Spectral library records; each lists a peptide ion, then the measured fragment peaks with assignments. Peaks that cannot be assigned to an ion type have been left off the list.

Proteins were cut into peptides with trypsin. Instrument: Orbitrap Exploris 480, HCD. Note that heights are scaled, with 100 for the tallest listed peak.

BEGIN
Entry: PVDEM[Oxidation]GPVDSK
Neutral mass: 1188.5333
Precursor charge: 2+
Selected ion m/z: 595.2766
ProductMz I label
169.134 100.0 a2
993.426 84.6 y9
234.146 56.4 y2
929.428 52.8 y9-CH4SO
129.103 42.1 y1-H2O
197.130 38.3 b2
602.321 32.0 y6
312.158 28.3 b3
956.415 23.9 b9
749.363 21.5 y7
1092.492 20.2 y10
147.114 19.1 y1
545.296 16.2 y5
349.171 15.3 y3
130.087 12.6 y1-NH3
878.400 12.0 y8
END
Chance of being right: 99%